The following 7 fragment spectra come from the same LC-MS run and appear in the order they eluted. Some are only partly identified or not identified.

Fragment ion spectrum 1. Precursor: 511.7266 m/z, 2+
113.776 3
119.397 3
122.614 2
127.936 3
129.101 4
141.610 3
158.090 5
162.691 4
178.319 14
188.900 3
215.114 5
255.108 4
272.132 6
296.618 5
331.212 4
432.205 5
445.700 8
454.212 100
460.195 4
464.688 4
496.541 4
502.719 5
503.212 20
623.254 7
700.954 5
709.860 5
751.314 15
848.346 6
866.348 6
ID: DRQYC(nem)GR (prob. 90%)
Modified residues: N-ethylmaleimide on C5; Chemical formula: C41H63N15O14S
Interpreted peaks:
y3	460.195
y4	623.254
y5	751.314
y6++	454.212
b2	272.132
b6	848.346
y1-NH3	158.090
y2-NH3	215.114
y6-NH3++	445.700
b2-NH3	255.108
precursor-H2O++	502.719
precursor-NH3++	503.212

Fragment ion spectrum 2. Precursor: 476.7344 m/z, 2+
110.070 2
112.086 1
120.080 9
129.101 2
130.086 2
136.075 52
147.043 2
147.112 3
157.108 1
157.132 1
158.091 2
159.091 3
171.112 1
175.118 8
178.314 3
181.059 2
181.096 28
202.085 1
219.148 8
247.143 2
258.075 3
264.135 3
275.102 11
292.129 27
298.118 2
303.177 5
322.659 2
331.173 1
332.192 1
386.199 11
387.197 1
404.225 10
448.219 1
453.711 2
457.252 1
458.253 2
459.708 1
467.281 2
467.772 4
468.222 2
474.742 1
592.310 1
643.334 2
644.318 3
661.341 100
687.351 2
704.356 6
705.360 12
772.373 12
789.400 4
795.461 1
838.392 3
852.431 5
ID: YQWATGAR (prob. 80%)
Interpreted peaks:
y1	175.118
y3	303.177
y4	404.225
y6	661.341
y6++	331.173
y7	789.400
b2	292.129
y1-H2O	157.108
y1-NH3	158.091
y4-NH3	387.197
y5-H2O	457.252
y6-H2O	643.334
y6-NH3	644.318
y6-NH3++	322.659
y7-NH3	772.373
y7-H2O++	386.199
b2-NH3	275.102
a2	264.135
precursor-NH3++	468.222
Imm-R-NH3	112.086
Imm-Y	136.075
Imm-W	159.091

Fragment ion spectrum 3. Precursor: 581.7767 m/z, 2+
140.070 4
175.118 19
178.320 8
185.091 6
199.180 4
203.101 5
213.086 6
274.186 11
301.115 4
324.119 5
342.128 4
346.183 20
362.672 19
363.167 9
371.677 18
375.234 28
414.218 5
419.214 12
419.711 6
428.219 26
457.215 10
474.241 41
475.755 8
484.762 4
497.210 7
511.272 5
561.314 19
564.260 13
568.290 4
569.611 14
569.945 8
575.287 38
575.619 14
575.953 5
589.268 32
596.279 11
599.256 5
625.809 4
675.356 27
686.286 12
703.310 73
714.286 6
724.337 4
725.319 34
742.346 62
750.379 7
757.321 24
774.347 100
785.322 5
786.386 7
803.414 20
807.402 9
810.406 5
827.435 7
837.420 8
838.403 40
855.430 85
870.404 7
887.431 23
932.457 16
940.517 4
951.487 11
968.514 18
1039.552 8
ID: ETEQNWTVR (prob. 99%)
Modified residues: none; Chemical formula: C49H75N15O18
Interpreted peaks:
y1	175.118
y2	274.186
y3	375.234
y4	561.314
y5	675.356
y6	803.414
y7	932.457
y6-NH3	786.386
b2-H2O	213.086
b3-H2O	342.128
a2	203.101

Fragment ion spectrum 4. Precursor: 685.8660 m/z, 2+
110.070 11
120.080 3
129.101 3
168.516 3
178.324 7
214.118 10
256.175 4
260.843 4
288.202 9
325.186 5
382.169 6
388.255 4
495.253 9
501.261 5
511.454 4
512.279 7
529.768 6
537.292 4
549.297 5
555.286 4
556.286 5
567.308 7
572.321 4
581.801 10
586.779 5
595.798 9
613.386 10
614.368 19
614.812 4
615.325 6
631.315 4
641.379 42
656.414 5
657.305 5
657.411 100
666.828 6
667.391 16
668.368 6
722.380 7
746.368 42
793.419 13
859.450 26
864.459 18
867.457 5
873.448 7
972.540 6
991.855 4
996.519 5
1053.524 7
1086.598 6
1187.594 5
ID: unidentified

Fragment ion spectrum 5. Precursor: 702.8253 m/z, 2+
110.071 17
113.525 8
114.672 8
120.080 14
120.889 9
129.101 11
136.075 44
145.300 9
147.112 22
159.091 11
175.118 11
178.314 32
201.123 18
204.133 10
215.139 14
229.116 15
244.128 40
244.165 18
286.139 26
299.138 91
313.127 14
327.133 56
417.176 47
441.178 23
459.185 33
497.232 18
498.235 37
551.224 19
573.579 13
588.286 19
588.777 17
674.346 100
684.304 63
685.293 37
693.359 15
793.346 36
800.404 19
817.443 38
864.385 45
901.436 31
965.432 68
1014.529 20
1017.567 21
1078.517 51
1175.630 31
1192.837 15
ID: unassigned

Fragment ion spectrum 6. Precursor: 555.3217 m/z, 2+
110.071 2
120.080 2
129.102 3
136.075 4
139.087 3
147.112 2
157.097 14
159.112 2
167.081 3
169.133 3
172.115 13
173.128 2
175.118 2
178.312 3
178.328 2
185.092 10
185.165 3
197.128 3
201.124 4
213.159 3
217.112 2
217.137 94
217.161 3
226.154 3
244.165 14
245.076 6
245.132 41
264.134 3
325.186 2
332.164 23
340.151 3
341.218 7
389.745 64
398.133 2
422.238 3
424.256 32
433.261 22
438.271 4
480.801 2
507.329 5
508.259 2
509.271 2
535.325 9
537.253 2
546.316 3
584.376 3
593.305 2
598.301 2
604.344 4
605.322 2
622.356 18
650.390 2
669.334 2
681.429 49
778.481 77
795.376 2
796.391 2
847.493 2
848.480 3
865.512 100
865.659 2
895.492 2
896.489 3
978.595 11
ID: MLSPPLNIPK (prob. 98%)
Modified residues: none; Chemical formula: C51H88N12O13S; Protein's organism: Rhodotorula toruloides
Interpreted peaks:
y1	147.112
y2	244.165
y5	584.376
y6	681.429
y6++	341.218
y7	778.481
y7++	389.745
y8	865.512
y8++	433.261
y9	978.595
b2	245.132
b3	332.164
y1-H2O	129.102
y2-H2O	226.154
y8-H2O++	424.256
y9-H2O++	480.801
b5-H2O	508.259
a2	217.137
precursor-H2O++	546.316
internal SP-CO	157.097
internal SP-H2O	167.081
internal LS-CO	173.128
internal SP	185.092
internal LS	201.124
internal PLN	325.186
internal PPLN	422.238
internal PLNI	438.271
internal PPLNI	535.325

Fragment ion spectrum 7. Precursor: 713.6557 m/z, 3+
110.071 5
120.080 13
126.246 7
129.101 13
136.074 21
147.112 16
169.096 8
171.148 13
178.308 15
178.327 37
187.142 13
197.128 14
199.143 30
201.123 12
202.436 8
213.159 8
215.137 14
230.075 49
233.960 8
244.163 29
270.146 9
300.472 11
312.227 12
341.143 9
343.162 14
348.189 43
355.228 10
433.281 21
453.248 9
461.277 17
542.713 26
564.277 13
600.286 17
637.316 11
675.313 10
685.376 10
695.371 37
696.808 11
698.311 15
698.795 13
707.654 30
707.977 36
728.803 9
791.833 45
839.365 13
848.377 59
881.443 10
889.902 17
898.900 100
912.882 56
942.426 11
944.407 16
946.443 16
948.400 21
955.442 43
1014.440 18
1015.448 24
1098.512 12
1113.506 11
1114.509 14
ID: no peptide assigned

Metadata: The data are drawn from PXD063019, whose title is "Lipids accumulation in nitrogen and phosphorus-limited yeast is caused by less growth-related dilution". Species in the dataset: Yarrowia lipolytica and Rhodotorula toruloides. Proteins were digested with trypsin. Spectra were acquired by HCD fragmentation.